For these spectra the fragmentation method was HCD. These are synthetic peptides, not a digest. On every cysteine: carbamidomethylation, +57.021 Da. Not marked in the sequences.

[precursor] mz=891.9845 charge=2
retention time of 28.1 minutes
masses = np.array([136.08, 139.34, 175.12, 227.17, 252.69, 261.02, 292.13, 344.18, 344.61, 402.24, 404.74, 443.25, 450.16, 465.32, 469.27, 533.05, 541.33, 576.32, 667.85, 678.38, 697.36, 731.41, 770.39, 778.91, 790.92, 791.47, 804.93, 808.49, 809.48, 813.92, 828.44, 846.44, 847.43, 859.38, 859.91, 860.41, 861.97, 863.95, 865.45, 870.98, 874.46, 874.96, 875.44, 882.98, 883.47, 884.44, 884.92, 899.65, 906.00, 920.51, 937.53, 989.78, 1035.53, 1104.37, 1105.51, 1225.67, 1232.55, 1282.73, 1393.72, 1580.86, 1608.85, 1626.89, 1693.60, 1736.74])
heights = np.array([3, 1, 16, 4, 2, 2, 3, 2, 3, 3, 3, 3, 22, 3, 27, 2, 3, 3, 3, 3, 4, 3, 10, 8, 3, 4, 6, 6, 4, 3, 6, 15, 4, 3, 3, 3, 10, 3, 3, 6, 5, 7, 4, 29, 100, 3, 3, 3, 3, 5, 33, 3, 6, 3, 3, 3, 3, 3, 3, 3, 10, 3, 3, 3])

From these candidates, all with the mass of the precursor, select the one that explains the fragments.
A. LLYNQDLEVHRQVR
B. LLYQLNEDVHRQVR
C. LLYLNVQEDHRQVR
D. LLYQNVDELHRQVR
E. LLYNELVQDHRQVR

D - LLYQNVDELHRQVR. The matched b and y ions number 9 for A, 9 for B, 8 for C, 14 for D and 8 for E.

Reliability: 99%
Fragment matches: 175.12 = y1+ +R, 402.24 = y3+ +QV, 808.49 = y6+ +LHR, 937.53 = y7+ +E, 469.27 = y7++, 576.32 = y9++ +VD, 1393.72 = y11+ +QN, 697.36 = y11++, 778.91 = y12++ +Y, 227.17 = b2+ +LL, 731.41 = b6+, 846.44 = b7+ +D, 1608.85 = b13+, 804.93 = b13++, 541.33 = y4-NH3+, 678.38 = y5-NH3+, 791.47 = y6-NH3+, 920.51 = y7-NH3+, 1035.53 = y8-NH3+, 770.39 = y12-NH3++, 828.44 = b7-H2O+, 1580.86 = a13+, 882.98 = precursor-H2O++, 883.47 = precursor-NH3++, 292.13 = internal YQ, 136.08 = Imm-Y